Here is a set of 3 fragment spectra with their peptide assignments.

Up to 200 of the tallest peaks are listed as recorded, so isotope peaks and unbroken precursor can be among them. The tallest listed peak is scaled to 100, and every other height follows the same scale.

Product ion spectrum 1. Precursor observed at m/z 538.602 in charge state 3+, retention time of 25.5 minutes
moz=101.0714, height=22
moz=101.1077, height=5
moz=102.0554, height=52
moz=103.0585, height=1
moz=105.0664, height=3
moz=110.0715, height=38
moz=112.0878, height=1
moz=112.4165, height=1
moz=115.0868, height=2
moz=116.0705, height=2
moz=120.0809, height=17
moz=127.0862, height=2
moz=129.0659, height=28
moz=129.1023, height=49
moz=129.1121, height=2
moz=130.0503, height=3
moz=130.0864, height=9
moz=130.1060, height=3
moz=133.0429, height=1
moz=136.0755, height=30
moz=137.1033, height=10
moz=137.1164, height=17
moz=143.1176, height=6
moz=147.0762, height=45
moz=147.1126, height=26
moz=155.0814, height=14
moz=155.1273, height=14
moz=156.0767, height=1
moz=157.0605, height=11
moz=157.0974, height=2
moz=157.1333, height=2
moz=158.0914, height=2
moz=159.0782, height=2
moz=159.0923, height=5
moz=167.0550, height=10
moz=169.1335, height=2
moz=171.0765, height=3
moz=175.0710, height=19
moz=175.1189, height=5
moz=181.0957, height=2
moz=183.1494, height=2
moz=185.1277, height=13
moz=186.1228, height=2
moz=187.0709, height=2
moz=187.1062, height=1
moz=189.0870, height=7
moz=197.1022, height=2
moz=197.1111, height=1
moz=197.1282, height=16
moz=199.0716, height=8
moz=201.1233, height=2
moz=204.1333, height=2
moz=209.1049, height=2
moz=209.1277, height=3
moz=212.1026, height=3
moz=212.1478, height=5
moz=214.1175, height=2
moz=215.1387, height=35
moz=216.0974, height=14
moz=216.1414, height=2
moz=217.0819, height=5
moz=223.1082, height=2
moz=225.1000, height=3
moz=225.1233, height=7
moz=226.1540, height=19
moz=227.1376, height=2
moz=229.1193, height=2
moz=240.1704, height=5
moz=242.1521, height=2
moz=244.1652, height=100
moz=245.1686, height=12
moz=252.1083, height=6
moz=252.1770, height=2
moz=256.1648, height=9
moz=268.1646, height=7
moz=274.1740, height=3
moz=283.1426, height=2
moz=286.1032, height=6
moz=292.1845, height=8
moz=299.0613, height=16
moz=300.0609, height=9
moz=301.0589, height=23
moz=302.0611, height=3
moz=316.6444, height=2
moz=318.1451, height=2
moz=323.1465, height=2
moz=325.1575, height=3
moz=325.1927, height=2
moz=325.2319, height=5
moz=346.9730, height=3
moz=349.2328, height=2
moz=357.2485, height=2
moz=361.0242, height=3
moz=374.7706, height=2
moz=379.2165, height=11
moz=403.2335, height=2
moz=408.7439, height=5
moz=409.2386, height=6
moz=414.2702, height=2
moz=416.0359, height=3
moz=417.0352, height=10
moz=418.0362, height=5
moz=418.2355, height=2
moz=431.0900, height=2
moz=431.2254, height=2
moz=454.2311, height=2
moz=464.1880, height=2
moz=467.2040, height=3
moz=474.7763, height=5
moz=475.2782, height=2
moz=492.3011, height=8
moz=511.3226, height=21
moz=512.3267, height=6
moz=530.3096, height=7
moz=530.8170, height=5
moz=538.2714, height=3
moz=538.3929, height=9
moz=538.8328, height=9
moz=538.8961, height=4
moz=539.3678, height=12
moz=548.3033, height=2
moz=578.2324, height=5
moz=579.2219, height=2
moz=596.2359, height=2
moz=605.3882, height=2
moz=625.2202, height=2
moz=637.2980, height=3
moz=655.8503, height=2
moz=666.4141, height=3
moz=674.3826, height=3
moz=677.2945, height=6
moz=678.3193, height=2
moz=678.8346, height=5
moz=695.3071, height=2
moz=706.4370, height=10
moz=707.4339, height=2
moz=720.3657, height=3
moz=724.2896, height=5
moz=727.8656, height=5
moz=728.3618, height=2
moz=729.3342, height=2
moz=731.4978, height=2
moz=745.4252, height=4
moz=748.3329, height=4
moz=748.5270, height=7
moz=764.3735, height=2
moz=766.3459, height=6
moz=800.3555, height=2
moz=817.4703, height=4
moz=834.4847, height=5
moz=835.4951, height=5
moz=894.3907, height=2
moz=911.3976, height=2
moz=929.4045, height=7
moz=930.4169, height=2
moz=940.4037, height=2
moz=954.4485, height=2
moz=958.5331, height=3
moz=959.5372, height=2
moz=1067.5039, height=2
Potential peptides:
- SSEGSAHNVAYPGIPK, 99%
Mods: none
Chemical formula: C70H108N20O24
Share of listed intensity explained: 44%
Protein match: Histone-lysine N-methyltransferase 2A (KMT2A, Q03164)
Location: 2315-2330
Species: Homo sapiens
Neutral mass: 1612.784 Da
Peak identities: 244.1652 y2, 102.0554 imm(E), 129.1023 y1-H2O, 147.0762 a2, 110.0715 imm(H), 136.0755 imm(Y), 147.1126 y1, 511.3226 y5, 226.1540 y2-H2O, 175.0710 b2, 216.0974 internal-GSA, 245.1686 y2 13C, 157.0605 b2-H2O, 130.0864 y1-NH3, 256.1648 y5++, 268.1646 internal-PGI, 286.1032 b3-H2O, 512.3267 y5 13C, 101.1077 imm(K), 745.4252 y7, 720.3657 y14++, 958.5331 y9, 674.3826 y6, 548.3033 y10++, 655.8503 y13++, 431.2254 internal-VAYP, 959.5372 y9 13C, 227.1376 y2-NH3, 940.4037 b10, 414.2702 y4, 318.1451 internal-YPG, 357.2485 y3, 323.1465 internal-AHN, 103.0585 imm(E) 13C

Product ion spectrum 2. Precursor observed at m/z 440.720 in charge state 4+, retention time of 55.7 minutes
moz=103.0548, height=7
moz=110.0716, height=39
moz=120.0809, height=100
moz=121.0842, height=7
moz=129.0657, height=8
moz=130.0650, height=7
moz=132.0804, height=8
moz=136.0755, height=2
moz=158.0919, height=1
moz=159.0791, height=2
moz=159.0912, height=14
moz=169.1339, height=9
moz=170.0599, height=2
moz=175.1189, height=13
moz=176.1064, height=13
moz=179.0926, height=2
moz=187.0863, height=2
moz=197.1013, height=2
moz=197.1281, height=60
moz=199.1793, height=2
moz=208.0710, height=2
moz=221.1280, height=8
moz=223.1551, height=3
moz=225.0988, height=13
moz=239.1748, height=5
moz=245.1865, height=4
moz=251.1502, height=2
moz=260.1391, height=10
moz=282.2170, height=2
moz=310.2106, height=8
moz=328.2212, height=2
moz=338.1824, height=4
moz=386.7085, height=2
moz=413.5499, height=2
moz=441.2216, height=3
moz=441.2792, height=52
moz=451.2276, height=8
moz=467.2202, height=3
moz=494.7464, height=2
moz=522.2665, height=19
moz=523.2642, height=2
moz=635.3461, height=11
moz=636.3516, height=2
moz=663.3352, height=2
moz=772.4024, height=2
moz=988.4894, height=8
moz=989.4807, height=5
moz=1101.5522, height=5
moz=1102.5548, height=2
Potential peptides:
- FTWSHLSEHLAFER, 99%
Mods: none
Chemical formula: C82H114N22O22
Share of listed intensity explained: 55%
Protein match: Activator of basal transcription 1 (ABT1, Q9ULW3)
Location: 151-164
Species: Homo sapiens
Neutral mass: 1758.851 Da
Peak identities: 120.0809 imm(F), 110.0716 imm(H), 522.2665 y4, 159.0912 imm(W), 225.0988 internal-SH, 175.1189 y1, 635.3461 y5, 451.2276 y3, 988.4894 y8, 221.1280 a2, 121.0842 imm(F) 13C, 1101.5522 y9, 338.1824 internal-SHL, 223.1551 internal-HL-CO, 772.4024 y6, 251.1502 internal-HL, 197.1013 internal-SH-CO, 636.3516 y5 13C, 413.5499 y10+++, 386.7085 y6++, 1102.5548 y9 13C, 663.3352 y11++, 494.7464 y8++, 158.0919 y1-NH3

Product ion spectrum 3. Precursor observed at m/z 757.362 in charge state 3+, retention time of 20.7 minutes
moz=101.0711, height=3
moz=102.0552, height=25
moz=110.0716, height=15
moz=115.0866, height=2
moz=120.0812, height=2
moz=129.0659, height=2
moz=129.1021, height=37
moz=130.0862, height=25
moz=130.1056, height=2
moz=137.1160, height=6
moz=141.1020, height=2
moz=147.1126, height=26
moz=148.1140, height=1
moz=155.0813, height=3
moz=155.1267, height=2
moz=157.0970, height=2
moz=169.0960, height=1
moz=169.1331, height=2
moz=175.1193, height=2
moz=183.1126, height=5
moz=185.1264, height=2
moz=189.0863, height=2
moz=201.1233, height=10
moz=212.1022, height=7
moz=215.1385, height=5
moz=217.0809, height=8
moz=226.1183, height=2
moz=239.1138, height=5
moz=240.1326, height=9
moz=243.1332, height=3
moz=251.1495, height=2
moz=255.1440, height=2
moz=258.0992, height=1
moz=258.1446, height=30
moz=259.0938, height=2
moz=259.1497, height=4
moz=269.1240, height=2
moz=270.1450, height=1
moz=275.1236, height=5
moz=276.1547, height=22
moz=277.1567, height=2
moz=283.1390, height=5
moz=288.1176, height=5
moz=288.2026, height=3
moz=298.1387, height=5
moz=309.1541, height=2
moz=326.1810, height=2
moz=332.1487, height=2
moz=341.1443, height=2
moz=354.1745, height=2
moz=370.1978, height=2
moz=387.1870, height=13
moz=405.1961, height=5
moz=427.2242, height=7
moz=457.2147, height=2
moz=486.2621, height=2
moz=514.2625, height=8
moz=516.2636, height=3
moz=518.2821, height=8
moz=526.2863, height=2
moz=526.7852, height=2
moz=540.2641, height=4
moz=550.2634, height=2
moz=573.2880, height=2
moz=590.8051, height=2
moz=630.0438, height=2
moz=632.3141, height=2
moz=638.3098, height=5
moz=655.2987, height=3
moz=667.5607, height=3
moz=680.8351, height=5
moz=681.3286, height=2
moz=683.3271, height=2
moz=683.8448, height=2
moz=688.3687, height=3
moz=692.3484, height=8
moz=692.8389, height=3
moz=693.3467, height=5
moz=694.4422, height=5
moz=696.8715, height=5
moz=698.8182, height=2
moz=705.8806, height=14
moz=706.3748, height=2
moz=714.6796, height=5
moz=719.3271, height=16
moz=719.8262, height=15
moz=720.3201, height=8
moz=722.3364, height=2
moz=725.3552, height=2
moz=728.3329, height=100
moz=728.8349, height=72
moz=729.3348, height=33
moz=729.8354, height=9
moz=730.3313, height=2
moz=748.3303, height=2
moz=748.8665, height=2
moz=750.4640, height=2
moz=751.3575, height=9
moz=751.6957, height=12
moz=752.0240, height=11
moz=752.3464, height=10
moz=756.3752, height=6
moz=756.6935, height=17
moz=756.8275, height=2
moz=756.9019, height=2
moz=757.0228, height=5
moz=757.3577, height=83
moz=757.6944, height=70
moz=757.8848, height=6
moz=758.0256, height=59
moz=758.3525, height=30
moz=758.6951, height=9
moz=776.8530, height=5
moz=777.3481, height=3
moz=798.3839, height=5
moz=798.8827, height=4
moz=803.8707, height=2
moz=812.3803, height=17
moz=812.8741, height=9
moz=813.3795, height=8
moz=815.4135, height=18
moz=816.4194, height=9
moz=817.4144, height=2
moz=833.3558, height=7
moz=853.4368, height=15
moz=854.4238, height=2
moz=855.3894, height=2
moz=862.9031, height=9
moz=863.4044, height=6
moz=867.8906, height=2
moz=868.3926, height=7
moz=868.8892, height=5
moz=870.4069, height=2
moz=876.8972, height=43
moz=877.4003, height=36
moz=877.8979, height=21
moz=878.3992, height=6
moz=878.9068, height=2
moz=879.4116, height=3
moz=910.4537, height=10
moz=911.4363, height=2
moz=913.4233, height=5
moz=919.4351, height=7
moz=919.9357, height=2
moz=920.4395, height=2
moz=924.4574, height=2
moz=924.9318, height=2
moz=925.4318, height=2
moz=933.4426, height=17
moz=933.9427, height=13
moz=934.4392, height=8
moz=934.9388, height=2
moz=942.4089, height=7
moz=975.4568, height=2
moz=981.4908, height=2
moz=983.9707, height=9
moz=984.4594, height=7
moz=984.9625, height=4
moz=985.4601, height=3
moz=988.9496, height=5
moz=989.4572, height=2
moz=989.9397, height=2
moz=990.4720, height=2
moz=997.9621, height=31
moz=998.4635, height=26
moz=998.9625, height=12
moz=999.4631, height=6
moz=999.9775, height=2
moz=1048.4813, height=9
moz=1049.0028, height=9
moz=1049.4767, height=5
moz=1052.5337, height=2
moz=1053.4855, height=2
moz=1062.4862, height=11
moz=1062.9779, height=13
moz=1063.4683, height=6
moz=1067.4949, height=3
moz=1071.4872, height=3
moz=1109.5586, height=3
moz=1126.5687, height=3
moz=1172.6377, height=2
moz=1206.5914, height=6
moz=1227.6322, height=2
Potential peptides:
- EVERPVANREC(cam)DPAELEEK, 99%
Mods: carbamidomethylation on C11
Chemical formula: C93H152N28O36S
Share of listed intensity explained: 68%
Protein match: Mediator of DNA damage checkpoint protein 1 (MDC1, Q14676)
Location: 918-936
Species: Homo sapiens
Neutral mass: 2269.064 Da
Peak identities: 728.3329 b12++, 757.3577 precursor+++, 728.8349 b12++ 13C, 757.6944 precursor+++ 13C, 758.0256 precursor+++ 13C2, 876.8972 b15++, 129.1021 y1-H2O, 877.4003 b15++ 13C, 729.3348 b12++ 13C2, 997.9621 b17++, 258.1446 y2-H2O, 998.4635 b17++ 13C, 147.1126 y1, 102.0552 a1, 130.0862 y1-NH3, 276.1547 y2, 877.8979 b15++ 13C2, 815.4135 y7, 933.4426 b16++, 812.3803 b14++, 719.3271 b12-H2O++, 719.8262 b12-H2O++ 13C, 933.9427 b16++ 13C, 387.1870 y3-H2O, 998.9625 b17++ 13C2, 751.6957 precursor-H2O+++ 13C, 752.0240 precursor-H2O+++ 13C2, 1062.4862 b18++, 201.1233 a2, 751.3575 precursor-H2O+++, 816.4194 y7 13C, 729.8354 b12++ 13C3, 934.4392 b16++ 13C2, 518.2821 y4, 514.2625 b4, 868.3926 b15-NH3++, 878.3992 b15++ 13C3, 999.4631 b17++ 13C3, 298.1387 internal-PAE, 405.1961 y3, 868.8892 b15-NH3++ 13C, 638.3098 y16+++, 798.3839 y7-NH3, 913.4233 y8-NH3, 988.9496 b17-H2O++, 215.1385 internal-EL-CO, 776.8530 b13++, 540.2641 internal-PAELE, 259.1497 y2-H2O 13C, 243.1332 internal-EL, 777.3481 b13++ 13C, 989.4572 b17-H2O++ 13C, 526.7852 b9++ 13C, 925.4318 b16-NH3++ 13C, 934.9388 b16++ 13C3, 681.3286 y17+++, 924.9318 b16-NH3++, 1053.4855 b18-H2O++, 457.2147 y8-NH3++, 867.8906 b15-H2O++, 526.2863 b9++, 803.8707 b14-NH3++, 870.4069 y15-NH3++, 277.1567 y2 13C, 590.8051 b10++, 130.1056 y1-H2O 13C, 141.1020 internal-PA-CO, 259.0938 internal-EE, 169.0960 internal-PA, 148.1140 y1 13C

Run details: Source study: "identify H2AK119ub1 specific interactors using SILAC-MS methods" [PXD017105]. The sample material stems from Homo sapiens. Peptides were generated by digestion with trypsin. Which instrument and fragmentation? Q Exactive and HCD.